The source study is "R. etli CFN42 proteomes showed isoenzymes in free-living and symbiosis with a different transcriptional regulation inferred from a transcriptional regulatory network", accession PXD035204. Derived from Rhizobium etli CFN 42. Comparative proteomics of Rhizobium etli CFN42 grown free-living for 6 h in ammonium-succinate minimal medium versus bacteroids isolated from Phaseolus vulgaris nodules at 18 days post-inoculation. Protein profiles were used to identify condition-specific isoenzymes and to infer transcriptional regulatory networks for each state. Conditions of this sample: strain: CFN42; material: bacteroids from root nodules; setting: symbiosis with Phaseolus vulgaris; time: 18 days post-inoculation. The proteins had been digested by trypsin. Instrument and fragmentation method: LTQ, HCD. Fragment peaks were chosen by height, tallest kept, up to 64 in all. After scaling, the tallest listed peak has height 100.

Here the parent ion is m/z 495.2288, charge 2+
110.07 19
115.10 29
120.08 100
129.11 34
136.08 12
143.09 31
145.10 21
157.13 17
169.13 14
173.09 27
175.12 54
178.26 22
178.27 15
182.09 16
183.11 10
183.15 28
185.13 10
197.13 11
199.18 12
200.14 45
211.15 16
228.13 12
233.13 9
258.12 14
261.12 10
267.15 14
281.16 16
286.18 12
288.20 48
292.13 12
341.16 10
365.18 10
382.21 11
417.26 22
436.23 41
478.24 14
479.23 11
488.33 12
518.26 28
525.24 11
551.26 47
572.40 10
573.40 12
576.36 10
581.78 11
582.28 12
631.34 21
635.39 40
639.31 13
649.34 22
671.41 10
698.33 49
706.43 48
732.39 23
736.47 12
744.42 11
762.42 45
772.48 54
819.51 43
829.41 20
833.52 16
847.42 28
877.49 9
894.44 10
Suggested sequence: SGFFN[Deamidated]GFGR - very strong, 99%
Theoretical neutral mass: 988.4403 Da; Error: +2.8 ppm; Share of listed intensity explained: 22%; Backbone bonds with an ion: 4 of 8; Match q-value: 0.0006; Protein's organism: Rhizobium etli; Order taken from the database: S1-F3, G6-G8
Labelled peaks:
Imm-F 120.08
y1 175.12
b3 292.13
y6-NH3++ 341.16
y4 436.23
y5 551.26
y6 698.33